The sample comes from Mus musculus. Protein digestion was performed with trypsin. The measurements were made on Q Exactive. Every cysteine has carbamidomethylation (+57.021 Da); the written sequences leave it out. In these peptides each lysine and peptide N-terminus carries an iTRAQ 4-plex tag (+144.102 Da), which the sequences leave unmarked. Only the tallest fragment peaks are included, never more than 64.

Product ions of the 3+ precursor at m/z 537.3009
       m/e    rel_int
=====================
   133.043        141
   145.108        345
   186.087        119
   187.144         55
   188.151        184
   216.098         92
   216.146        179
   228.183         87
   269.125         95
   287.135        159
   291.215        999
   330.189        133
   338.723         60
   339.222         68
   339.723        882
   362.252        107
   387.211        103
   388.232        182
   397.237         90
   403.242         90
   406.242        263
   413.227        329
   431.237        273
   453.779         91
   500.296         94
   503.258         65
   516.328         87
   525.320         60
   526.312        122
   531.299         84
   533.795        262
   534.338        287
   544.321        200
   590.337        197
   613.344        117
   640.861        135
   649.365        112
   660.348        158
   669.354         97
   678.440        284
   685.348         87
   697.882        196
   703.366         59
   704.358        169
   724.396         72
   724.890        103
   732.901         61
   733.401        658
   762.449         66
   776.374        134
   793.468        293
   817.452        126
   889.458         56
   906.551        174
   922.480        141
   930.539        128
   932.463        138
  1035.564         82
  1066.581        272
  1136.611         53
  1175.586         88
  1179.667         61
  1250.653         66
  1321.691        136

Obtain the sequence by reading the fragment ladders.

A precursor at m/z 537.3009 with charge 3+ means a neutral mass of 1608.881 Da.

y ladder, read from the C-terminal end, beginning with water plus a proton (19.018):
y1 291.215: +272.197 = K(+144.10)
y2 406.242: +115.027 = D
y3 678.440: +272.198 = K(+144.10)
y4 793.468: +115.028 = D
y5 906.551: +113.083 = L/I
y6 1066.581: +160.030 = C(+57.02)
y7 1179.667: +113.086 = L/I
The whole peptide (MH+) lies 430.22 above the last y ion, matching a stretch that the mass alone does not identify

b ladder from the N-terminus, baseline proton = 1.007:
b1 216.146: +215.139 = A with the terminal +144.10
b2 330.189: +114.043 = N
b3 431.237: +101.048 = T
b4 544.321: +113.084 = L/I
b5 704.358: +160.037 = C(+57.02)
b7 932.463: +228.105 = a mass that would fit D + L/I, or E + V, or M + P, or N + N
How far from the last b ion to MH+ minus water? 659.41 = a stretch that the mass alone does not identify

The assignment is ANTLCIDKDK, and calculation gives its mass as 1608.887 Da. Note that the steps do not separate L from I.

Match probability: 0.99
Fragment annotation: 133.043 [imm. C(cam)], 145.108 [intact tag], 188.151 [a1], 216.098 [NT internal], 216.146 [b1], 291.215 [y1], 330.189 [b2], 339.723 [y3^2+], 388.232 [y2-H2O], 397.237 [y4^2+], 403.242 [a3], 406.242 [y2], 413.227 [b3-H2O], 431.237 [b3], 453.779 [y5^2+], 503.258 [DKD internal], 516.328 [a4], 526.312 [b4-H2O], 531.299 [prec-H2O^3+], 533.795 [y6^2+], 544.321 [b4], 590.337 [y7^2+], 640.861 [y8^2+], 660.348 [b9^2+], 678.440 [y3], 697.882 [y9^2+], 704.358 [b5], 793.468 [y4], 906.551 [y5], 932.463 [b7], 1066.581 [y6], 1179.667 [y7]